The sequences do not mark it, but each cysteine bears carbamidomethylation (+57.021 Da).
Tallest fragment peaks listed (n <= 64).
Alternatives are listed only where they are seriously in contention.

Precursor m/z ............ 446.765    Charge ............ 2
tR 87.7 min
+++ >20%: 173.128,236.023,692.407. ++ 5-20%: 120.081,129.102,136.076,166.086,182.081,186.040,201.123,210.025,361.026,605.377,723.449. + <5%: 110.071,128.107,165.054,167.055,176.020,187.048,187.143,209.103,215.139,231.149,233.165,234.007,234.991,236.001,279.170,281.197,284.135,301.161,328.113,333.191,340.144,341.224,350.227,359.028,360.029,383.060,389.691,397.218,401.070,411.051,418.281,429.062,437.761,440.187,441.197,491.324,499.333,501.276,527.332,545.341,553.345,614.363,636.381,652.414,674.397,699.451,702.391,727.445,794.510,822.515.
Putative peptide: SLSGRLLF (high, 99%)
Intensity explained: 57% | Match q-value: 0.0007 | Observed mass: 891.515 Da
Assigned peaks: imm. F 120.081, y1 166.086, a2 173.128, b2 201.123, y2 279.170, int(SGR) 301.161, precursor-H2O^2+ 437.761, b5 501.276, y5 605.377, b6 614.363, y6-H2O 674.397, y6 692.407, a7 699.451, b7 727.445

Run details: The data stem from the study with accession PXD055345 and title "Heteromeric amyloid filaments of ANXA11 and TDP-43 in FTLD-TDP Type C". The sample under study is from Homo sapiens. Recorded for this sample: material: prefrontal cortex, sarkosyl-insoluble filament extract; clinical group: FTLD-TDP type C; extract: sarkosyl-insoluble, chymotrypsin digest; fraction: 1. For digestion, chymotrypsin was used. Which instrument and fragmentation? Q Exactive Plus and HCD.